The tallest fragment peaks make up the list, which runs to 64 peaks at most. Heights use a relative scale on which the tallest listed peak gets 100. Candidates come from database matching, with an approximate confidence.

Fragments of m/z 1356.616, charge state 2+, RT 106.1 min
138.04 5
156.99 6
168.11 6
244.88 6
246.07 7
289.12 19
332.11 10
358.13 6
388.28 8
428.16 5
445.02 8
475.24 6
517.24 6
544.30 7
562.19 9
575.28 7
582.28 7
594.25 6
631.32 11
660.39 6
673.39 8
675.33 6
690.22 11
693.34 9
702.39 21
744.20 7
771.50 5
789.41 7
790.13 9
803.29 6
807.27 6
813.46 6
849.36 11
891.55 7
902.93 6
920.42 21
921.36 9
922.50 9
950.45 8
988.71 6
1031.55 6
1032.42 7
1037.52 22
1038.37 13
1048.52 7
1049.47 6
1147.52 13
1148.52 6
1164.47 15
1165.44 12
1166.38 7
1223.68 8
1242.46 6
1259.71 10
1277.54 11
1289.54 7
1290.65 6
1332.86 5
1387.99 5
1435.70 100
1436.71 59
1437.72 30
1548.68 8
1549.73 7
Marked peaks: 289.12 (y3+), 388.28 (y4+), 517.24 (y5+), 631.32 (y6+), 702.39 (y7+), 849.36 (y8+), 950.45 (y9+), 1037.52 (y10+), 1223.68 (y12+), 1435.70 (y14+), 475.24 (b4+), 562.19 (b5+), 693.34 (b6+), 807.27 (b7+), 920.42 (b8+), 1164.47 (b10+), 1277.54 (b11+), 544.30 (b5-H2O+), 675.33 (b6-H2O+), 789.41 (b7-H2O+), 790.13 (b7-NH3+), 1031.55 (b9-H2O+), 1032.42 (b9-NH3+), 1147.52 (b10-NH3+), 921.36 (b8+ M+1), 1038.37 (y10+ M+1), 1148.52 (b10-NH3+ M+1), 1165.44 (b10+ M+1), 1436.71 (y14+ M+1)
Leading candidate: VMDESMNLEDIPDSVSTFANEVAAK, 0.99
Calculated monoisotopic mass: 2711.2306 Da; Share of listed intensity explained: 63%; Bonds covered: 16 of 24; Taxon: Mus musculus; Residues whose order the peaks leave open: V1-E4, E9-D10, P12-D13, S14-V15, A23-K25

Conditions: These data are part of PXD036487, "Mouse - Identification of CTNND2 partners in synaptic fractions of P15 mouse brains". Source organism: Mus musculus. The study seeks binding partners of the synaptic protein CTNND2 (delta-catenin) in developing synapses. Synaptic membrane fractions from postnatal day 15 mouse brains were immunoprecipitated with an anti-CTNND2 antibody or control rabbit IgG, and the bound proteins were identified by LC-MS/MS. Conditions of this sample: strain: Swiss; material: brain synaptic membrane fraction; time: postnatal day 15. Protein cleavage by trypsin. MS/MS on Orbitrap Fusion, fragmentation by HCD. Fragments were measured at unit resolution, so match them within 0.5 m/z.